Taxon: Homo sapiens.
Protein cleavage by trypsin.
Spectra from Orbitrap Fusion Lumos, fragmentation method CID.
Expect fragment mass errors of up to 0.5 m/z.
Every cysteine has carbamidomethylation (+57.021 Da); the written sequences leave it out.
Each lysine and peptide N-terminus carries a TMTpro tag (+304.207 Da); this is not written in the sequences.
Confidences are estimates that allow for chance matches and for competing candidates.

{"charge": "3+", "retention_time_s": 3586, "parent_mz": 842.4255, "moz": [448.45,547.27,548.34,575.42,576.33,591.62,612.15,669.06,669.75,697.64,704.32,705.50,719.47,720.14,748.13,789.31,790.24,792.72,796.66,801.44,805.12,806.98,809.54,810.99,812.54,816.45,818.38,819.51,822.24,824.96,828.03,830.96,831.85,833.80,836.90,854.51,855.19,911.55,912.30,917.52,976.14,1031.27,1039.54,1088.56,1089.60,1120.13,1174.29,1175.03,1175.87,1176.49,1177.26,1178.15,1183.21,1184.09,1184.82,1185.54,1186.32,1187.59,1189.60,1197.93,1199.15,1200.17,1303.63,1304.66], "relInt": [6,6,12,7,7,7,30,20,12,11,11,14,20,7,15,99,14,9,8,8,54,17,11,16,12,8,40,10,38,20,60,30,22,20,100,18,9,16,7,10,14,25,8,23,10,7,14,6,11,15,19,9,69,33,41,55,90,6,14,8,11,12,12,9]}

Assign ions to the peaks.
448.45 (y3) | 576.33 (y4) | 704.32 (y5) | 818.38 (y6) | 917.52 (y7) | 1088.56 (y9) | 1189.60 (y10) | 1303.63 (y11) | 705.50 (b3) | 547.27 (b6^2+) | 612.15 (b7^2+) | 669.06 (b8^2+) | 719.47 (b9^2+) | 748.13 (b10^2+) | 805.12 (b11^2+) | 854.51 (b12^2+) | 1039.54 (b15^2+) | 1176.49 (b17^2+) | 801.44 (y6-NH3) | 819.51 (y6 isotope) | 1089.60 (y9 isotope) | 1304.66 (y11 isotope)

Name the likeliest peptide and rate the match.
RFPWTTENTGNVNQQCIR
Estimated probability: 99%
Other possibilities: none in contention

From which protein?
cGMP-specific 3',5'-cyclic phosphodiesterase (PDE5A, O76074), residues 432 to 449.

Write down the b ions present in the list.
b3, b6, b7, b8, b9, b10, b11, b12, b15 and b17.

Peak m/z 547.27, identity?
That peak, m/z 547.27, is b6^2+: the first 6 residues (RFPWTT), charge 2+.

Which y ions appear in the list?
y3, y4, y5, y6, y7, y9, y10 and y11.